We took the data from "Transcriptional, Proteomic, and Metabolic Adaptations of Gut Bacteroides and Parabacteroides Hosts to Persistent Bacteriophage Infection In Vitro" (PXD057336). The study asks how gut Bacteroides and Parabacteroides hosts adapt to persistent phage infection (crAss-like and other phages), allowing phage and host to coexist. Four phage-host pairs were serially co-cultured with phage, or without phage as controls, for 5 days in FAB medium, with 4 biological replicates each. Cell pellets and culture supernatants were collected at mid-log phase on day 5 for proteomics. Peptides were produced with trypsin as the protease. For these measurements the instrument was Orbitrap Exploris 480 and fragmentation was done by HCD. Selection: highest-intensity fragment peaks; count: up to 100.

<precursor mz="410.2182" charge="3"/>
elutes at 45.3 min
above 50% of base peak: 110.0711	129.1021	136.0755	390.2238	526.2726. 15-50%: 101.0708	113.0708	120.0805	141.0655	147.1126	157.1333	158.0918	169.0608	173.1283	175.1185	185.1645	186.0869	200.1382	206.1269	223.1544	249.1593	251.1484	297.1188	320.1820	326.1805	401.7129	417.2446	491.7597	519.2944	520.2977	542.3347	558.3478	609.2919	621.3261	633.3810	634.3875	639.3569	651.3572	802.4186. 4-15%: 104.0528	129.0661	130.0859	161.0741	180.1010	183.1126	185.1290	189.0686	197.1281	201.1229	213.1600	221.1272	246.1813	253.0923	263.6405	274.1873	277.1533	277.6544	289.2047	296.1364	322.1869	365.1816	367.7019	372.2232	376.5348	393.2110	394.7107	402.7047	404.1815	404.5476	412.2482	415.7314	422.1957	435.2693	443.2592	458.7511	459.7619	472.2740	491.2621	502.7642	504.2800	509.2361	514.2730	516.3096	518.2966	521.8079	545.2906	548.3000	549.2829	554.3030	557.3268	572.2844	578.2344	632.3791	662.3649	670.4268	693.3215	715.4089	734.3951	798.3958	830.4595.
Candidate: QGQLYIDHVR
How sure: 99%
Modifications: none
Molecular formula: C54H85N17O16
Precursor mass error: -2.6 ppm
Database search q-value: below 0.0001
Measured neutral mass: 1227.633 Da
Order not fixed by the main ion series: Q1-G2, Q3-L4
Assigned peaks:
101.07	a1
110.07	imm(H)
136.08	imm(Y)
158.09	a2
169.06	b2-17
175.12	y1
186.09	b2
206.13	y3^2
263.64	y4^2
274.19	y2
296.14	b3-18
297.12	b3-17
320.18	y5^2
401.71	y6^2
404.55	precursor-17^3
518.30	int QLYI
526.27	y4
572.28	b5-18
639.36	y5
802.42	y6